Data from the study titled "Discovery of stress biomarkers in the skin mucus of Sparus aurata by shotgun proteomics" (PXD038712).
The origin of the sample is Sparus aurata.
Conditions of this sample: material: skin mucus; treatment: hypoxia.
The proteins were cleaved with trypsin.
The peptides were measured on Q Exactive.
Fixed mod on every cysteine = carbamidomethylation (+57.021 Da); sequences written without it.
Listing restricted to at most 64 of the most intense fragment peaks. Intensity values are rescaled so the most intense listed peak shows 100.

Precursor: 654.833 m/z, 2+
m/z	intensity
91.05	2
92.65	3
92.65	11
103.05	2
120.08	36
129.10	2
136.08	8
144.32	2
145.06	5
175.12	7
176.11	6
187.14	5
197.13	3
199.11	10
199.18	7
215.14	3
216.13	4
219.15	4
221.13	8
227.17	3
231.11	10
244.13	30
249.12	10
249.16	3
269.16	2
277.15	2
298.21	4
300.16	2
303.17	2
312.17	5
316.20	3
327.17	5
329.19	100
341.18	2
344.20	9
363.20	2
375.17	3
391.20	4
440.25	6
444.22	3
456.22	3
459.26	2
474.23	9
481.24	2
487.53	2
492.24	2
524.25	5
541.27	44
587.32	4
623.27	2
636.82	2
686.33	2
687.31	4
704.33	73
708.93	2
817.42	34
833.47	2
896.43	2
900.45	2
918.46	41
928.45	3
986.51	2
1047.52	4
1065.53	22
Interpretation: SGVFTIYPDGPR
Conf.: very strong, 99%
Competing matches: nothing close
PTMs: none; Chemical formula: C60H89N15O18; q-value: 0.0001; Stretches of unproven order: S1-G2, G10-P11
Explained peaks: 329.19 = y3; 704.33 = y6; 541.27 = y5; 918.46 = y8; 120.08 = immonium F; 817.42 = y7; 244.13 = b3; 1065.53 = y9; 249.12 = int FT; 231.11 = int FT-18; 474.23 = b5-18; 136.08 = immonium Y; 221.13 = int FT-28; 175.12 = y1; 524.25 = y5-17; 312.17 = y3-17; 145.06 = b2; 187.14 = int TI-28; 687.31 = y6-17; 587.32 = b6-18; 1047.52 = y9-18; 391.20 = b4; 216.13 = a3; 215.14 = int TI; 444.22 = y4; 249.16 = int IY-28; 197.13 = int TI-18; 363.20 = a4; 492.24 = b5; 277.15 = int IY; 900.45 = y8-18; 686.33 = y6-18